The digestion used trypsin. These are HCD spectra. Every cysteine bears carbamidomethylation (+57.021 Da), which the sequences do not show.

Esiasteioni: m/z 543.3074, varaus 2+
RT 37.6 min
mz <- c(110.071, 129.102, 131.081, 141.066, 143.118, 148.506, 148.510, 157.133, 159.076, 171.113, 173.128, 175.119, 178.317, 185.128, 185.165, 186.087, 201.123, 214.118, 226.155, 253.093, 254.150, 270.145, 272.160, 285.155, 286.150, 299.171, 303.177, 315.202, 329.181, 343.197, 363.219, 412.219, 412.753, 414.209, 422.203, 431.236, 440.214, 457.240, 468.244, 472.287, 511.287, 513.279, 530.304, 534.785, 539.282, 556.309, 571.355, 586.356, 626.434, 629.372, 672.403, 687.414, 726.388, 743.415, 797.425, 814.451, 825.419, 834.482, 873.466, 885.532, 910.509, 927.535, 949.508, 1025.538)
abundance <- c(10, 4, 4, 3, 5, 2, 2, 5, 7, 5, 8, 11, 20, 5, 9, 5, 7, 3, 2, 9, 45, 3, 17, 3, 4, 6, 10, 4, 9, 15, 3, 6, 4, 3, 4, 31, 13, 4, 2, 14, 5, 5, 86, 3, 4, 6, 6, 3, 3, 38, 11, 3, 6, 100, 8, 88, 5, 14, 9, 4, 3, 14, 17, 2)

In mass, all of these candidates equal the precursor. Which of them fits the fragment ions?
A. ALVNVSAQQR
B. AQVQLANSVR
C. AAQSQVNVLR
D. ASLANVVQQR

ASLANVVQQR, candidate D. In terms of matched b and y ions, the counts are 4 for A, 2 for B, 1 for C and 13 for D.

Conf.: near certain, 99%
Peak assignments:
| m/z | ion |
|---|---|
| 131.081 | a2+ |
| 141.066 | b2-H2O+ |
| 157.133 | internal LA-CO |
| 159.076 | b2+ |
| 173.128 | internal SL-CO |
| 175.119 | y1+ |
| 185.128 | internal LA |
| 186.087 | internal AN |
| 201.123 | internal SL |
| 214.118 | internal NV |
| 254.150 | b3-H2O+ |
| 272.160 | b3+ |
| 285.155 | internal ANV |
| 286.150 | y2-NH3+ |
| 299.171 | internal LAN |
| 303.177 | y2+ |
| 315.202 | a4+ |
| 343.197 | b4+ |
| 414.209 | y3-NH3+ |
| 431.236 | y3+ |
| 440.214 | b5-NH3+ |
| 457.240 | b5+ |
| 513.279 | y4-NH3+ |
| 530.304 | y4+ |
| 539.282 | b6-NH3+ |
| 556.309 | b6+ |
| 629.372 | y5+ |
| 726.388 | y6-NH3+ |
| 743.415 | y6+ |
| 797.425 | y7-NH3+ |
| 814.451 | y7+ |
| 910.509 | y8-NH3+ |
| 927.535 | y8+ |